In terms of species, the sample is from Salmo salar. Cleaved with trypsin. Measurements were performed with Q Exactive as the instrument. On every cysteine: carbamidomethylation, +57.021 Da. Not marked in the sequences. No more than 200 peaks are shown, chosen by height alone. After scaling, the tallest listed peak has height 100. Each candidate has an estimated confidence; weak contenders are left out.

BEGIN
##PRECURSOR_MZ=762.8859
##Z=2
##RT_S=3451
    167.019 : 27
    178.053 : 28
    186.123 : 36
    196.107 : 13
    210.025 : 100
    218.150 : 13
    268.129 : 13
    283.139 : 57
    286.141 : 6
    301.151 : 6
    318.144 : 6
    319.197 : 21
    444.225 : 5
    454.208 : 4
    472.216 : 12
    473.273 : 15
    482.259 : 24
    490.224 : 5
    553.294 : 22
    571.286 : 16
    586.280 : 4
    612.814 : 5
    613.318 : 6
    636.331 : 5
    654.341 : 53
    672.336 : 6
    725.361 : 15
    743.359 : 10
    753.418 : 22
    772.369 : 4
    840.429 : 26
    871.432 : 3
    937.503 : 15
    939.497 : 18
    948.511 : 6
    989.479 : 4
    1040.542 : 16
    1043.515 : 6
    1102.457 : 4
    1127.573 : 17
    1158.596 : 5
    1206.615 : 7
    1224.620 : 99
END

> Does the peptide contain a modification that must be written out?
No.

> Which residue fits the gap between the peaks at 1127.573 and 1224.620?
The peaks are 97.047 apart, matching proline (P) with residue mass 97.053.

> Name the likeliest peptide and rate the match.
DGKPSTWVTAYTAK (very strong)

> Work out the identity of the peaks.
1224.620 y11, 283.139 b3-H2O, 654.341 y6, 186.123 internal GK, 482.259 y4, 753.418 y7, 553.294 y5, 319.197 y3, 939.497 y8, 1127.573 y10, 571.286 internal PSTWV, 1040.542 y9, 218.150 y2, 268.129 internal PST-H2O, 472.216 internal PSTW, 1206.615 y11-H2O, 1043.515 b10, 301.151 b3, 286.141 internal PST, 613.318 y11++ iso1, 672.336 internal PSTWVT, 636.331 y6-H2O, 612.814 y11++, 586.280 b6, 772.369 b7, 871.432 b8

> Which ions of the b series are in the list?
b3, b6, b7, b8 and b10.